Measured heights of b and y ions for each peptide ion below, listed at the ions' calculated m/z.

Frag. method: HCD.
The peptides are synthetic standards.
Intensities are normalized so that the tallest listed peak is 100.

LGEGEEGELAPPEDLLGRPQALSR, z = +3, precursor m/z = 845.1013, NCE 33
<pre>
	(171.1128;7) = b2
	(175.1190;6) = y1
	(300.1554;6) = b3
	(357.1768;3) = b4
	(375.2350;1) = y3
	(442.7567;1) = y8++
	(486.2195;3) = b5
	(499.2987;1) = y9++
	(555.8408;17) = y10++
	(613.3542;6) = y11++
	(615.2620;3) = b6
	(671.3835;6) = y6
	(672.2835;1) = b7
	(677.8755;1) = y12++
	(726.4019;6) = y13++
	(774.9283;100) = y14++
	(801.3261;3) = b8
	(810.4468;44) = y15++
	(866.9888;30) = y16++
	(914.4102;2) = b9
	(931.5101;10) = y17++
	(960.0209;35) = y18++
	(985.4473;1) = b10
	(1024.5422;18) = y19++
	(1089.0635;4) = y20++
	(1110.6742;2) = y10
	(1117.5742;8) = y21++
	(1182.0955;1) = y22++
	(1210.6062;1) = y23++
</pre>

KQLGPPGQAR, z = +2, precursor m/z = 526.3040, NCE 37
<pre>
	(175.1190;25) = y1
	(246.1561;3) = y2
	(257.1608;9) = b2
	(313.1745;7) = y6++
	(370.2449;9) = b3
	(427.2664;4) = b4
	(431.2361;6) = y4
	(528.2889;19) = y5
	(625.3416;43) = y6
	(682.3631;82) = y7
	(795.4471;100) = y8
	(923.5057;25) = y9
</pre>

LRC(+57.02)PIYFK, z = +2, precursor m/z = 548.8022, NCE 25
<pre>
	(147.1128;50) = y1
	(270.1924;5) = b2
	(294.1812;61) = y2
	(320.6836;6) = b5++
	(402.2153;14) = b6++
	(430.2231;5) = b3
	(457.2445;24) = y3
	(475.7495;9) = b7++
	(492.2602;11) = y7++
	(640.3599;49) = b5
	(667.3813;6) = y5
	(803.4233;100) = b6
	(827.4120;10) = y6
	(950.4917;78) = b7
	(983.5131;1) = y7
</pre>

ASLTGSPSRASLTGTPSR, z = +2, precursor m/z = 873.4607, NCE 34
<pre>
	(159.0764;10) = b2
	(175.1190;100) = y1
	(272.1605;13) = b3
	(359.2037;53) = y3
	(373.2082;29) = b4
	(517.2617;18) = b6
	(517.2729;18) = y5
	(615.3279;21) = b13++
	(615.3335;21) = y12++
	(618.3206;20) = y6
	(687.3602;27) = y14++
	(731.4046;16) = y7
	(737.8840;13) = y15++
	(818.4366;32) = y8
	(857.4476;21) = b9
	(889.4738;56) = y9
	(1128.6007;22) = b12
	(1229.6484;26) = b13
	(1229.6597;26) = y12
	(1286.6699;22) = b14
	(1387.7175;55) = b15
	(1571.8024;14) = b17
</pre>

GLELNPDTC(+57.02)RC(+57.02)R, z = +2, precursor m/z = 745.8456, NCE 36
<pre>
	(171.1128;100) = b2
	(175.1190;26) = y1
	(300.1554;97) = b3
	(335.1496;18) = y2
	(413.2395;17) = b4
	(482.7080;68) = y7++
	(539.7295;27) = y8++
	(596.2715;58) = y9++
	(651.2814;3) = y4
	(660.7928;12) = y10++
	(739.3621;3) = b7
	(752.3290;30) = y5
	(867.3560;4) = y6
	(964.4088;20) = y7
	(1078.4517;8) = y8
</pre>

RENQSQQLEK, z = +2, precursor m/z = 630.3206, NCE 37
<pre>
	(147.1128;90) = y1
	(276.1554;53) = y2
	(528.2525;46) = b4
	(743.3431;54) = b6
	(871.4017;100) = b7
	(1113.5283;34) = b9
</pre>